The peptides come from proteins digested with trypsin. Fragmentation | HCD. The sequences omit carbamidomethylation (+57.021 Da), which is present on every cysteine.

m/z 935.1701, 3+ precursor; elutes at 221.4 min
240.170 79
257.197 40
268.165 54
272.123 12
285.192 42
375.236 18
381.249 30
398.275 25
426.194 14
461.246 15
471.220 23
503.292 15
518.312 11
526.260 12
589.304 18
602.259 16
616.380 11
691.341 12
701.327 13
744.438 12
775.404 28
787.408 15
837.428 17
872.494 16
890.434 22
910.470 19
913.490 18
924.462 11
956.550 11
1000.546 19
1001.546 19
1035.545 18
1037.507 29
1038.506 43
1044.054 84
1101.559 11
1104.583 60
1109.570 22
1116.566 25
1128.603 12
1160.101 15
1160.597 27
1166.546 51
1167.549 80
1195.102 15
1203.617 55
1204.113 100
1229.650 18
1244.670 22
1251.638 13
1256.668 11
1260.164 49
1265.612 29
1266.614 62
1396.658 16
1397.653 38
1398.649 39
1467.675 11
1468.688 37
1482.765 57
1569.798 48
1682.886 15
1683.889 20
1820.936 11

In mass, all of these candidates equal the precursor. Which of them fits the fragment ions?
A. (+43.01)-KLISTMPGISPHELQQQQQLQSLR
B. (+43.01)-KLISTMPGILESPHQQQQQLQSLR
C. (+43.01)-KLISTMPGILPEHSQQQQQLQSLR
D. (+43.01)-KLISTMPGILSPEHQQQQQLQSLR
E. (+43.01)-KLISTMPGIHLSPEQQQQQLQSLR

(+43.01)-KLISTMPGIHLSPEQQQQQLQSLR, labeled E. b and y ions with a match: 16 for A, 16 for B, 16 for C, 16 for D and 19 for E.

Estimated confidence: 0.95
Matched peaks: 257.20 a2 | 268.17 b2-NH3 | 285.19 b2 | 375.24 y3 | 381.25 b3-NH3 | 398.28 b3 | 503.29 y4 | 616.38 y5 | 744.44 y6 | 872.49 y7 | 910.47 y15++ | 1000.55 y8 | 1001.55 y8 13C | 1035.55 y18-NH3++ | 1044.05 y18++ | 1104.58 b10-NH3 | 1109.57 y19++ | 1128.60 y9 | 1160.10 y20++ | 1160.60 y20++ 13C | 1195.10 y21-NH3++ | 1203.62 y21++ | 1204.11 y21++ 13C | 1251.64 y22-NH3++ | 1256.67 y10 | 1260.16 y22++ | 1482.77 y12 | 1569.80 y13 | 1682.89 y14 | 1683.89 y14 13C